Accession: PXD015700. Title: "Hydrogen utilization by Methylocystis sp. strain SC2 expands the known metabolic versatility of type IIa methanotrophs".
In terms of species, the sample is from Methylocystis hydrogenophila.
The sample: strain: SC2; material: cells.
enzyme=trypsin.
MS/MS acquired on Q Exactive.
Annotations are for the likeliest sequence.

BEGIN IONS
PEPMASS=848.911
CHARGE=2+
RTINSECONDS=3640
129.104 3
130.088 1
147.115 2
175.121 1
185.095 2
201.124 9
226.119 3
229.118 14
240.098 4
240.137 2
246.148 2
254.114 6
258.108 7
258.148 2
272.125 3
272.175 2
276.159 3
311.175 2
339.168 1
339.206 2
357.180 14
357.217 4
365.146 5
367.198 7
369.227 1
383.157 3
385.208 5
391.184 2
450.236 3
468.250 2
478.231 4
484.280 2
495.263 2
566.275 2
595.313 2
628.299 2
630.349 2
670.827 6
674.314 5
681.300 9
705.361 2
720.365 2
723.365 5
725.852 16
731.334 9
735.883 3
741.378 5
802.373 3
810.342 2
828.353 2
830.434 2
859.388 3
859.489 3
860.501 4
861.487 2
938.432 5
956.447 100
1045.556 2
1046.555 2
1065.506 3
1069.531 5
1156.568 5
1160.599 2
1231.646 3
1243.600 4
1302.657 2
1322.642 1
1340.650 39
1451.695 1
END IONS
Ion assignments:
147.115  y1
276.159  y2
391.184  y3
674.314  y5
731.334  y6
802.373  y7
859.388  y8
956.447  y9
1069.531  y10
1156.568  y11
1243.600  y12
1340.650  y13
670.827  y13 2+
229.118  b2
357.180  b3
628.299  b6
741.378  b7
130.088  y1-NH3
258.148  y2-H2O
938.432  y9-H2O
1322.642  y13-H2O
1451.695  y14-NH3
725.852  y14-H2O 2+
339.168  b3-H2O
723.365  b7-H2O
201.124  a2
226.119  int. QP
240.098  int. EQ-H2O
254.114  int. PSS-H2O
258.108  int. EQ
272.125  int. PSS
339.206  int. IPGA
385.208  int. PSSI
566.275  int. PGAGPW
Peptide: VEQPSSIPGAGPWDEK
Est. probability: 0.99
PTMs: none | Chemical formula: C75H113N19O26 | Calculated monoisotopic mass: 1695.8104 Da | Backbone bonds with an ion: 13 of 15 | Neutral mass: 1695.807 Da | Order not shown by the fragments: V1-E2, P12-W13